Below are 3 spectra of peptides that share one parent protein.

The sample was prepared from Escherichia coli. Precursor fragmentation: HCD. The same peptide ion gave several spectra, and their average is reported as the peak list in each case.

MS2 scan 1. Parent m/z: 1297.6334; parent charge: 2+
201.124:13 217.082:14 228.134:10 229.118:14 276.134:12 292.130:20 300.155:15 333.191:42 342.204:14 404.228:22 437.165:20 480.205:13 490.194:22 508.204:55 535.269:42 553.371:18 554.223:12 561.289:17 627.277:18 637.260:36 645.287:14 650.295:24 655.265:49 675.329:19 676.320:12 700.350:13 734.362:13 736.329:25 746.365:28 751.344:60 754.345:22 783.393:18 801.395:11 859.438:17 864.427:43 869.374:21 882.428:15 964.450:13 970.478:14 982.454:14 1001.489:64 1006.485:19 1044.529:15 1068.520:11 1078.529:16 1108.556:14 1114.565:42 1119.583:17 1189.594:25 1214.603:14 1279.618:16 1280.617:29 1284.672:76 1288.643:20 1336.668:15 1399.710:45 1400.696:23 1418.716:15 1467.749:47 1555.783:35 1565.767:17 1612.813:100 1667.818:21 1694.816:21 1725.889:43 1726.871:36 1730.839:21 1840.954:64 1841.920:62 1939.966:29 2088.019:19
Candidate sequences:
#1 TDYGAFVDLGGVDGLLHITDMAWK, probability 0.99
Fragment annotation:
y15: 1612.81
y11: 1284.67
y17: 1840.95
y8: 1001.49
y6: 751.34
b5: 508.20
b6: 655.27
y12: 1399.71
y7: 864.43
y16: 1725.89
y2: 333.19
y9: 1114.57
y4: 535.27
y16 13C: 1726.87
b6-H2O: 637.26
y14: 1555.78
y18: 1939.97
b7-H2O: 736.33
y22^2: 1189.59
y5: 650.30
y12 13C: 1400.70
b7: 754.35
y3: 404.23
b5-H2O: 490.19
b17: 1730.84
b8: 869.37
b4: 437.17
parent-H2O^2: 1288.64
int(YGA): 292.13
a6: 627.28
y18^2: 970.48
int(DL): 229.12
b2: 217.08
b9: 982.45
y12^2: 700.35
int(DL-CO): 201.12
a5: 480.21
b9-H2O: 964.45
int(GAF): 276.13
int(LGG): 228.13

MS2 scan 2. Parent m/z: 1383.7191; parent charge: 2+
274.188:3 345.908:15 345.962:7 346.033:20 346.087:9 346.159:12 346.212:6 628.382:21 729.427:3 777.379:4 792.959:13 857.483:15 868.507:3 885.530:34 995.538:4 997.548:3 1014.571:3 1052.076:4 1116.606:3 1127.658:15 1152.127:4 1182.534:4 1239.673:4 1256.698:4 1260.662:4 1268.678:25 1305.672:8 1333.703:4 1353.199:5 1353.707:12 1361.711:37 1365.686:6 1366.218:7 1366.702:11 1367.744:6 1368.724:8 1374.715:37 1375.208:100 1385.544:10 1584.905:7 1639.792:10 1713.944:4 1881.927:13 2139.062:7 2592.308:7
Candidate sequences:
#1 TESFAQLFEESLKEIETRPGSIVR, probability 0.99
Fragment annotation:
parent-NH3^2: 1375.21
parent-H2O^2: 1374.72
y8: 885.53
y22^2: 1268.68
y6: 628.38
y15^2: 857.48
y10: 1127.66
b16: 1881.93
y14^2: 792.96
b14: 1639.79
b23: 2592.31
y14: 1584.91
b18: 2139.06
b7: 777.38
y11: 1256.70
y11-NH3: 1239.67
y15: 1713.94
y17^2: 995.54
b10: 1182.53
y18^2: 1052.08
y9-NH3: 997.55
y8-NH3: 868.51
y9: 1014.57
y2: 274.19

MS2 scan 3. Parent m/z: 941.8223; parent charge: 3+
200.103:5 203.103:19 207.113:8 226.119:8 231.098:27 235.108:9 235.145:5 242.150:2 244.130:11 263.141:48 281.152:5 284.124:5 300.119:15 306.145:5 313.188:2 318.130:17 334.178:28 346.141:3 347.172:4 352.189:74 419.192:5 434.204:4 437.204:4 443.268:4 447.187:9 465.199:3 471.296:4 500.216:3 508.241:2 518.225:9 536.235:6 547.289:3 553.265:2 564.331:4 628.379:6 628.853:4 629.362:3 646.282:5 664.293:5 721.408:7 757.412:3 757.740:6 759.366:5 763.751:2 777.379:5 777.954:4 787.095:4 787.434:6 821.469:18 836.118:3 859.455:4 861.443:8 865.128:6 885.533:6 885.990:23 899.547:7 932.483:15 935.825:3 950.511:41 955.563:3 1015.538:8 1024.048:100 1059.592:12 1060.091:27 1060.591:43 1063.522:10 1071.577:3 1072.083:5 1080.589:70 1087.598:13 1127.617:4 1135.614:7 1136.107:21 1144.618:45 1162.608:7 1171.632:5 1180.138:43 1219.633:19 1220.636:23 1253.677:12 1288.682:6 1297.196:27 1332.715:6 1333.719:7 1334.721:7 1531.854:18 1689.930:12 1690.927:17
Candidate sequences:
#1 TESFAQLFEESLKEIETRPGSIVRG, probability 0.98
Fragment annotation:
y18^2: 1024.05
y19^2: 1080.59
y20^2: 1144.62
y21^2: 1180.14
y17^2: 950.51
b2: 231.10
y23^2: 1297.20
y16^2: 885.99
y20-NH3^2: 1136.11
a2: 203.10
y15^2: 821.47
b3: 318.13
b3-H2O: 300.12
y22^2: 1253.68
b4-H2O: 447.19
int(SF): 235.11
b5-H2O: 518.23
int(SF-CO): 207.11
y18-NH3^2: 1015.54
y20-H2O^2: 1135.61
y13^2: 721.41
b5: 536.24
y23^3: 865.13
y23-NH3^2: 1288.68
b7: 777.38
b6-H2O: 646.28
y21-NH3^2: 1171.63
y19-NH3^2: 1072.08
int(SFA): 306.15
int(AQ): 200.10
b6: 664.29
b7-H2O: 759.37
int(SFAQ): 434.20
int(FAQ): 347.17
a4: 437.20
y14^2: 777.95
b4: 465.20
y22^3: 836.12
parent-H2O^3: 935.83
int(AQL): 313.19
a5: 508.24
int(QL): 242.15

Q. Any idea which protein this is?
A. Small ribosomal subunit protein bS1 (rpsA, P0AG67).

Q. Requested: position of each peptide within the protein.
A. TESFAQLFEESLKEIETRPGSIVR (2-25), TESFAQLFEESLKEIETRPGSIVRG (2-26), TDYGAFVDLGGVDGLLHITDMAWK (203-226).

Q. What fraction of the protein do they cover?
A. Out of 557 residues, 49; that is 9%.